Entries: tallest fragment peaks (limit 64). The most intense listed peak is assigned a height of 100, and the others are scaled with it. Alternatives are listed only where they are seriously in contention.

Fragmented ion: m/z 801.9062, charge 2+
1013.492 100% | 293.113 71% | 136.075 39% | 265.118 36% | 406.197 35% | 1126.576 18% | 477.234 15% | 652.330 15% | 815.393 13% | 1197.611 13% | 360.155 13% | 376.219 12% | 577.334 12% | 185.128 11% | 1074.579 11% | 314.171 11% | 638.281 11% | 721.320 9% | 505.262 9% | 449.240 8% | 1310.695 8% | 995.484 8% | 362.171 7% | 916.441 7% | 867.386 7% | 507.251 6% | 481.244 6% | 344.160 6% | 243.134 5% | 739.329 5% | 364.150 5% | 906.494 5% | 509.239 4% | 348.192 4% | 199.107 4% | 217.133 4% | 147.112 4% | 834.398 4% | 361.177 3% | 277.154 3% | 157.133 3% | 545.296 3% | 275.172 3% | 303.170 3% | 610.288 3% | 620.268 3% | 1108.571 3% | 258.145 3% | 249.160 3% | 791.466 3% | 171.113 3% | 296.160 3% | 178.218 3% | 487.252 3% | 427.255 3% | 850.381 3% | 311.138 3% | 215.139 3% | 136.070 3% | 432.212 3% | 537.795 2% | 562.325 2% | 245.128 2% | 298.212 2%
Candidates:
* YELALPTYFETQK (almost certain)
Theoretical neutral mass: 1601.7977 Da; Precursor mass error: +0.1 ppm; Explained intensity: 80%; Bonds covered: 11 of 12; From protein: Peptidase family M16 domain protein (Fjoh_2253, A5FHP1); Neutral mass: 1601.798 Da
Peak labels: 1013.492 is y_8 | 293.113 is b_2 | 136.075 is Imm-Y | 265.118 is a_2 | 406.197 is b_3 | 1126.576 is y_9 | 477.234 is b_4 | 652.330 is y_5 | 815.393 is y_6 | 1197.611 is y_10 | 376.219 is y_3 | 185.128 is internal LA | 314.171 is internal ELA | 638.281 is internal PTYFE | 505.262 is y_4 | 449.240 is a_4 | 1310.695 is y_11 | 995.484 is y_8-H2O | 362.171 is internal PTY | 916.441 is y_7 | 507.251 is y_8²⁺ | 344.160 is internal PTY-H2O | 243.134 is internal EL | 739.329 is internal PTYFET | 509.239 is internal PTYF | 199.107 is internal PT | 147.112 is y_1 | 157.133 is internal LA-CO | 275.172 is y_2 | 1108.571 is y_9-H2O | 258.145 is y_2-NH3 | 296.160 is internal ELA-H2O | 487.252 is y_4-H2O | 427.255 is internal ELAL | 311.138 is internal YF | 215.139 is internal EL-CO | 298.212 is internal LAL
Probably mixed in: AVPFDPADTIPLGYK (2+), giving 171.113 is b_2 | 577.334 is y_5 | 791.466 is y_7 | 906.494 is y_8 | 1074.579 is y_10

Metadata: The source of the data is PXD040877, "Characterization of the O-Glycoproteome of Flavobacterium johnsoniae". Sample origin: Flavobacterium johnsoniae UW101. Conditions of this sample: strain: UW101; extract: SDS-PAGE gel bands, trypsin digest. The digesting enzyme was trypsin. Spectrometer: Orbitrap Fusion Lumos.